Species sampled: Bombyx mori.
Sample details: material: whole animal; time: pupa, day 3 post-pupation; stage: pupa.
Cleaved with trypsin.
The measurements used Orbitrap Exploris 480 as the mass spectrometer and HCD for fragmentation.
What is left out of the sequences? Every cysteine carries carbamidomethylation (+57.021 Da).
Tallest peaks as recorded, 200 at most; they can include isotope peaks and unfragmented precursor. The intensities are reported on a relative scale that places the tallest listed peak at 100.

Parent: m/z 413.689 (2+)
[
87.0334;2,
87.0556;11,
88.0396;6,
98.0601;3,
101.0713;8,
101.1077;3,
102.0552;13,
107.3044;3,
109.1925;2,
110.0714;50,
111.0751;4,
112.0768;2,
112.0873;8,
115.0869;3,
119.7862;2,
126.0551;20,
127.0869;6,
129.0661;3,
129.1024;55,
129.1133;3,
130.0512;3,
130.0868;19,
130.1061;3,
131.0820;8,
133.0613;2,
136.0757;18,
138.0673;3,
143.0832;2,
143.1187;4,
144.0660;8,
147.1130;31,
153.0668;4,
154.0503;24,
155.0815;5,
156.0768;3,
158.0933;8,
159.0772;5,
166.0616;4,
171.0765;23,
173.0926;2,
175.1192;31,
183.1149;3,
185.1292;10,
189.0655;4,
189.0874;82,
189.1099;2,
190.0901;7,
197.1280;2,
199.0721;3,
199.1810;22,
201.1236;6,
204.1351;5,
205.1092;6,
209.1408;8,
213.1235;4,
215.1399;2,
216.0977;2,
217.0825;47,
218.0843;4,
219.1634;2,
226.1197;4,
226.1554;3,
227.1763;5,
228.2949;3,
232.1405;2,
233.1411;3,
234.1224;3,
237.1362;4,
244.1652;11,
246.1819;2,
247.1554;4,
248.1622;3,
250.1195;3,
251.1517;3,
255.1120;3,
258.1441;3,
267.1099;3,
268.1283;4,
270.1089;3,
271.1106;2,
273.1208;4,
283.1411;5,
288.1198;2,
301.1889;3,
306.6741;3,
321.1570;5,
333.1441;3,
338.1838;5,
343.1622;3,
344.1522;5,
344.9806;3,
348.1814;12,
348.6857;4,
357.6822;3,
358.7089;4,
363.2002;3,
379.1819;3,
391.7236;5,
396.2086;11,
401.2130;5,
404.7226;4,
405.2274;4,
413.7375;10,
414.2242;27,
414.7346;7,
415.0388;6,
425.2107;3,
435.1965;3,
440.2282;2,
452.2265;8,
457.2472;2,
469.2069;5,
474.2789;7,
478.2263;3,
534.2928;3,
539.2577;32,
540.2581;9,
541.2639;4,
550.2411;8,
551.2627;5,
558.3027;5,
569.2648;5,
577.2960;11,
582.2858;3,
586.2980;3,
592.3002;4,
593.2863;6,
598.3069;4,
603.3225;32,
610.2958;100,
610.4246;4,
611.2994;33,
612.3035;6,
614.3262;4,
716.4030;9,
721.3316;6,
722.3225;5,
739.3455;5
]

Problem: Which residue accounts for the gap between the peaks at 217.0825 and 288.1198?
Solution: Gap: 71.0373 | Match: alanine (A) | Residue mass: 71.0371

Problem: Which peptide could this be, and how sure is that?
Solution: SEASNYR 0.99

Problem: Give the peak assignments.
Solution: 175.1192 [y1+ +R], 338.1838 [y2+ +Y], 452.2265 [y3+ +N], 539.2577 [y4+ +S], 610.2958 [y5+ +A], 739.3455 [y6+ +E], 217.0825 [b2+ +SE], 288.1198 [b3+ +A], 158.0933 [y1-NH3+], 321.1570 [y2-NH3+], 435.1965 [y3-NH3+], 721.3316 [y6-H2O+], 199.0721 [b2-H2O+], 270.1089 [b3-H2O+], 189.0874 [a2+], 273.1208 [int. ASN], 87.0556 [Imm-N], 102.0552 [Imm-E], 112.0873 [Imm-R-NH3], 129.1133 [Imm-R], 136.0757 [Imm-Y], 190.0901 [a2+ isotope], 218.0843 [b2+ isotope], 540.2581 [y4+ isotope], 541.2639 [y4+ 2nd isotope], 611.2994 [y5+ isotope], 612.3035 [y5+ 2nd isotope]

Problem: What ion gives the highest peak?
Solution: m/z 610.2958, ion y5+, the last 5 residues (ASNYR), charge 1+.